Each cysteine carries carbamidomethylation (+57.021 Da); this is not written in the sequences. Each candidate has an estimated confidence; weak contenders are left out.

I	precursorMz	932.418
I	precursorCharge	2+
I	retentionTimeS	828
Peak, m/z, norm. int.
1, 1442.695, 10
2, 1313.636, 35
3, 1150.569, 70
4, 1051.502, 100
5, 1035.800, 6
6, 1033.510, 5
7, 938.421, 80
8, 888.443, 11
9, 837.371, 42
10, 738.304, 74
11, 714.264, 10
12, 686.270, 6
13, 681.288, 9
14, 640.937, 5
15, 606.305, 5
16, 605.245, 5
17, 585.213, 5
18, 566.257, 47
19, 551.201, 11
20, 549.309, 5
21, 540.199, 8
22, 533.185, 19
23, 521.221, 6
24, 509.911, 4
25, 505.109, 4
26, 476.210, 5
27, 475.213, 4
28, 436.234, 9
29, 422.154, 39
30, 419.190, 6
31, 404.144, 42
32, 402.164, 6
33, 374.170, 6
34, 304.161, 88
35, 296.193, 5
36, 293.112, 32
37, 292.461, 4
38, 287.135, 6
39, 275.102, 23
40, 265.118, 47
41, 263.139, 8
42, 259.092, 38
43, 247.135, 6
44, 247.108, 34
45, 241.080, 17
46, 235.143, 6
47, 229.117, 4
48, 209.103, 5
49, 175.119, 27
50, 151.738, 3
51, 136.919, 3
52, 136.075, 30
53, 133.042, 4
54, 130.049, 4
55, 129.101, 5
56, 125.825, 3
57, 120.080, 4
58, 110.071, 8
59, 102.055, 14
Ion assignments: 102.055 -> a1 | 120.080 -> imm F | 136.075 -> imm Y | 175.119 -> y1 | 235.143 -> internal YV-CO | 241.080 -> internal EE-H2O | 259.092 -> internal EE | 263.139 -> internal YV | 265.118 -> a2 | 275.102 -> b2-H2O | 287.135 -> y2-NH3 | 293.112 -> b2 | 304.161 -> y2 | 402.164 -> y3-NH3 | 404.144 -> b3-H2O | 419.190 -> y3 | 422.154 -> b3 | 521.221 -> internal EEYV | 533.185 -> b4-H2O | 551.201 -> b4 | 566.257 -> y4 | 681.288 -> y5 | 686.270 -> a5 | 714.264 -> b5 | 738.304 -> y6 | 837.371 -> y7 | 938.421 -> y8 | 1051.502 -> y9 | 1150.569 -> y10 | 1313.636 -> y11 | 1442.695 -> y12
Suggested sequence: EYEEYVLTVGDFDER [0.99]
Modified residues: none; Share of listed intensity explained: 85%; Bonds covered: 13 of 14

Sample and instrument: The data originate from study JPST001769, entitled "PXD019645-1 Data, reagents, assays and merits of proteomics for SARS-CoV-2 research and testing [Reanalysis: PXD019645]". For digestion, trypsin was used. Instrument for these spectra: Orbitrap Fusion Lumos.